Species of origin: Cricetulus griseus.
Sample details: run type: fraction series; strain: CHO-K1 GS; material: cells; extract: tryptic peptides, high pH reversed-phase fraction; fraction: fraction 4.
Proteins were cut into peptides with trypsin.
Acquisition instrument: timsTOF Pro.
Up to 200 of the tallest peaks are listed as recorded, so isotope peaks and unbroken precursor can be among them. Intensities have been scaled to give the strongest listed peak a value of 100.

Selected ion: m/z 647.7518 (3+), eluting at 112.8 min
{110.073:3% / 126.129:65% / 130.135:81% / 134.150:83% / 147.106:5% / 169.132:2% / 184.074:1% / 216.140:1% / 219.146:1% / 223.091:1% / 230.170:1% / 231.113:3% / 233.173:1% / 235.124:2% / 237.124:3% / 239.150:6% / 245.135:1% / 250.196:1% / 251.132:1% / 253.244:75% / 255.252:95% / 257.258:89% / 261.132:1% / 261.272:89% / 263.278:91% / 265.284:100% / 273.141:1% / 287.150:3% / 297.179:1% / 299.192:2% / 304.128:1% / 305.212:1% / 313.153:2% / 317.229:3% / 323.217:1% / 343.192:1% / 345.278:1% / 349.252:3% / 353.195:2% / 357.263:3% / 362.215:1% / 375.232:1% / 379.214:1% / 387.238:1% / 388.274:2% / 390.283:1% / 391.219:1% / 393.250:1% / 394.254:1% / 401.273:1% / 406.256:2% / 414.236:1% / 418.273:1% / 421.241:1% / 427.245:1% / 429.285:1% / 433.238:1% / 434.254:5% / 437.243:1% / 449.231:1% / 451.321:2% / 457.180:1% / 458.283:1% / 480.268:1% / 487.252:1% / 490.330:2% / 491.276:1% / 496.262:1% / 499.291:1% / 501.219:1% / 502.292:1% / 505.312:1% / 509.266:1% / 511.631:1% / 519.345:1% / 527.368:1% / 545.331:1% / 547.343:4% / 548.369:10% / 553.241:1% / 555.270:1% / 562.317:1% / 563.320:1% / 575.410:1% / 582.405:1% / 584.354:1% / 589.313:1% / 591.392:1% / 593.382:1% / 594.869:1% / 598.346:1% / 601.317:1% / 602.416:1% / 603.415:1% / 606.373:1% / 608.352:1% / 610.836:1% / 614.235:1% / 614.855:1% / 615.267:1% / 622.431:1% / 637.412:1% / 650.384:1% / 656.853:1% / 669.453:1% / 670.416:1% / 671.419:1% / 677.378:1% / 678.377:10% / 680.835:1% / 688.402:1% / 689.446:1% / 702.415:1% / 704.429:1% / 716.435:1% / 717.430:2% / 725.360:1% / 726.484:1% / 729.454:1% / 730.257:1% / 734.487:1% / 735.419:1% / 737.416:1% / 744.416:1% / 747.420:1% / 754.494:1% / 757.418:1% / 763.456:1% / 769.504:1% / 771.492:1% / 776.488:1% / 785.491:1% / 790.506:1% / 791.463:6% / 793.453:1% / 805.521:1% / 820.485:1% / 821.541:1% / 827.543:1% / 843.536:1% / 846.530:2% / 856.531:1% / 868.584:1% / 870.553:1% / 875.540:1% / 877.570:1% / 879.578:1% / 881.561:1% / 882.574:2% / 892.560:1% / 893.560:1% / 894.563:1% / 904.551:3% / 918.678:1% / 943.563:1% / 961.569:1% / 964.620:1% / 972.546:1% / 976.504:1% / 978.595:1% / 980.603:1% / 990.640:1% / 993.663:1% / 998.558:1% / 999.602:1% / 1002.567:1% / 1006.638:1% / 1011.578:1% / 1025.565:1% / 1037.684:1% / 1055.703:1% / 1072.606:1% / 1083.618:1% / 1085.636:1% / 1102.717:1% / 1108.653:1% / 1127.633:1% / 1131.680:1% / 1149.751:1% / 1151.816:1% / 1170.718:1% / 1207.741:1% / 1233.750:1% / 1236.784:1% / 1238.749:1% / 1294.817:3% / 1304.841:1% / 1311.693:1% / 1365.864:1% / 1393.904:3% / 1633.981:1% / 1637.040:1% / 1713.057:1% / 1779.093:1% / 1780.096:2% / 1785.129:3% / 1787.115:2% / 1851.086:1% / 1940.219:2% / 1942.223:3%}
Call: (+304.21)-ELMLLGK(+304.21)PK(+304.21), 90%
Precursor mass error: +1.1 ppm
Matched intensity: 28%
Backbone bonds with an ion: 8 of 8
Neutral mass: 1940.234 Da
Residues whose order the peaks leave open: none
Matched peaks:
451.321  y1+ +K(+304.21)
548.369  y2+ +P
1037.684  y4+ +GK(+304.21)
519.345  y4++
754.494  y8++
434.254  b1+ +(+304.21)-E
547.343  b2+ +L
678.377  b3+ +M
791.463  b4+ +L
904.551  b5+ +L
961.569  b6+ +G
689.446  y7-NH3++
943.563  b6-H2O+
406.256  a1+
650.384  a3+
305.212  intact tag
126.129  tag reporter
130.135  tag reporter
134.150  tag reporter